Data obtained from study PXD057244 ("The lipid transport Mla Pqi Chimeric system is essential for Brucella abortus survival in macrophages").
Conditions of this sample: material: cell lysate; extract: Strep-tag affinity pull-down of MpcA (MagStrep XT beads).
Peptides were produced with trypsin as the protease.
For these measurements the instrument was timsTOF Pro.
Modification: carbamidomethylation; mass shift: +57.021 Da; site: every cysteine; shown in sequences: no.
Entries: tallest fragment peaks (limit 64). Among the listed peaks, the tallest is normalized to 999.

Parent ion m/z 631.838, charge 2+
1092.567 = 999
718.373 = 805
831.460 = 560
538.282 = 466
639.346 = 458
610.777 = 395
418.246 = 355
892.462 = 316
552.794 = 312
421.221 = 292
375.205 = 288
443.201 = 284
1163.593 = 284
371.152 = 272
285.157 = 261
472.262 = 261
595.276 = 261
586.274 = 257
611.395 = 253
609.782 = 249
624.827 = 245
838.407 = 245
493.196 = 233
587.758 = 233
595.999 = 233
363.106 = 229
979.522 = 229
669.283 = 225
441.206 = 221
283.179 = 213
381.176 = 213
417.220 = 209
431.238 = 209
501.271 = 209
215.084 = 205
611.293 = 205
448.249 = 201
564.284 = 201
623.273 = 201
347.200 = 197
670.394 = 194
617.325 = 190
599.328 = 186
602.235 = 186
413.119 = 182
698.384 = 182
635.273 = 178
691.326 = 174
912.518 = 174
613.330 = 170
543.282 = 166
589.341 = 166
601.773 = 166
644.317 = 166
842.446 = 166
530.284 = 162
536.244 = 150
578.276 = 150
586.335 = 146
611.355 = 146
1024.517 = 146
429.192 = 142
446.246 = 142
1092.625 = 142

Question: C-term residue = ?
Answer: It is lysine (K).

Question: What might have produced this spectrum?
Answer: VAGGFLTIANDGK - confident

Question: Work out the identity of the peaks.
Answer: y11 (1092.567) | y7 (718.373) | y8 (831.460) | y11-NH3++ (538.282) | int(GGFL) (375.205) | y12 (1163.593) | b4 (285.157) | y6 (617.325)

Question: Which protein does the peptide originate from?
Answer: YncI copper-binding domain-containing protein (BruAb1_0054, Q57FW2), residues 219 to 231.

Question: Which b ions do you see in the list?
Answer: b4.

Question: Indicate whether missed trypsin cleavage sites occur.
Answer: None.